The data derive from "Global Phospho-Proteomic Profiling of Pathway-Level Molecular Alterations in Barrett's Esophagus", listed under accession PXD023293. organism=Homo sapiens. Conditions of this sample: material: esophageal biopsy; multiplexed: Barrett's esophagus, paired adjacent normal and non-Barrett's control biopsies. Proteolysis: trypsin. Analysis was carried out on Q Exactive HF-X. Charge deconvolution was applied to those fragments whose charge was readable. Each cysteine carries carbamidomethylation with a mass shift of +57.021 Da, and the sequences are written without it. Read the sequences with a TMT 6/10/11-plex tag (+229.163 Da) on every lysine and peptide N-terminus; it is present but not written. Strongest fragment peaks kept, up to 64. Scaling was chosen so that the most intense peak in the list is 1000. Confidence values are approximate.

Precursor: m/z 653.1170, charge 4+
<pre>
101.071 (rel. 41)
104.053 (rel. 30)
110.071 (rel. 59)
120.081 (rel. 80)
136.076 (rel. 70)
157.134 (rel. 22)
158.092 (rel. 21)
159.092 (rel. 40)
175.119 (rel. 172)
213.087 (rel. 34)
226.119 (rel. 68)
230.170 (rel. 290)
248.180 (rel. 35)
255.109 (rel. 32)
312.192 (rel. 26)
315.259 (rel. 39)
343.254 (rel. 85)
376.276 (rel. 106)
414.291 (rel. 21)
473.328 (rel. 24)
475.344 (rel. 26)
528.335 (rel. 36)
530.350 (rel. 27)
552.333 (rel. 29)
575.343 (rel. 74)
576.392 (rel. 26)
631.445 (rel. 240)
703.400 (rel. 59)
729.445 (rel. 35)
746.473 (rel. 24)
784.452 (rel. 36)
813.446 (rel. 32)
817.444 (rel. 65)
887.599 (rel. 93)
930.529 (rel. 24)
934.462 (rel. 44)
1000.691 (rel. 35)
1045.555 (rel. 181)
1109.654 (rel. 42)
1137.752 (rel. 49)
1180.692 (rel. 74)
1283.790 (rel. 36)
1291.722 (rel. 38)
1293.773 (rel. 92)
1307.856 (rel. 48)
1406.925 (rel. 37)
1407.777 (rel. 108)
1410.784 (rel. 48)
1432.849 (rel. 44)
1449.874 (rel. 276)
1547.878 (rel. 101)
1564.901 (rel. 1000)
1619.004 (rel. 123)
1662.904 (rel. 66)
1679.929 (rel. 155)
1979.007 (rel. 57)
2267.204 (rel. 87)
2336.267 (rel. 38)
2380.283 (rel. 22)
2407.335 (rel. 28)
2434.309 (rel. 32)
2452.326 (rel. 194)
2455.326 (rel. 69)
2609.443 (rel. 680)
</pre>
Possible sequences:
- ITMQNLN(deam)DRLASYLDKVR: weak, 50%
- LTMQNLN(deam)DRLASYLDKVR: weak, 45%
The sequence fits with Ile and with Leu.
Precursor neutral mass: 2608.439 Da
Labelled peaks (best match): 101.07 is immonium Q; 104.05 is immonium M; 136.08 is immonium Y; 158.09 is y1-NH3; 175.12 is y1; 230.17 is whole tag; 315.26 is a1; 343.25 is b1; 575.34 is b3; 631.45 is y3; 703.40 is b4; 729.45 is y4-NH3; 746.47 is y4; 817.44 is b5; 930.53 is b6; 1045.56 is b7; 1109.65 is y7; 1180.69 is y8; 1293.77 is y9; 1432.85 is y10-NH3; 1449.87 is y10; 1547.88 is y11-NH3; 1564.90 is y11; 1662.90 is y12-NH3; 1679.93 is y12; 1979.01 is b15; 2267.20 is y17; 2336.27 is b16; 2609.44 is prec